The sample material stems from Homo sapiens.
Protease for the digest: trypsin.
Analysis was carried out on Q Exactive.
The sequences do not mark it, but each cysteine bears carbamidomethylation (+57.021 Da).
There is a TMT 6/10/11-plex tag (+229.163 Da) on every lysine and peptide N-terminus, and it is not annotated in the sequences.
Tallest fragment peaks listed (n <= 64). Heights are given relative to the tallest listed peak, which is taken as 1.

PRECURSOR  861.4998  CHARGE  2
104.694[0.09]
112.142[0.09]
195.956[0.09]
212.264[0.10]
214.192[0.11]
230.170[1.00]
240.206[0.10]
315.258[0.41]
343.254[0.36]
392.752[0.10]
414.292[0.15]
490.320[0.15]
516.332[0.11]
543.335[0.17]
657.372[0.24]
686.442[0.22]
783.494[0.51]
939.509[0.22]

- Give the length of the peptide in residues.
  The peptide is 13 residues long.

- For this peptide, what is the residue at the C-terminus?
  That is lysine (K).

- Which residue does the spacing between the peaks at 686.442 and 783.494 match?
  It works out to 97.052, which fits proline (P) (residue mass 97.053).

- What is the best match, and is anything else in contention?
  IAENPANPPVGGK (secure, 99%)

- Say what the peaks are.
  490.320 y3, 686.442 y5, 783.494 y6, 343.254 b1, 414.292 b2, 543.335 b3, 657.372 b4, 939.509 b7, 315.258 a1, 230.170 whole tag

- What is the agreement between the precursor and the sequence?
  With a calculated m/z of 861.5012, the error comes to -1.6 ppm.

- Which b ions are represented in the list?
  b1, b2, b3, b4 and b7.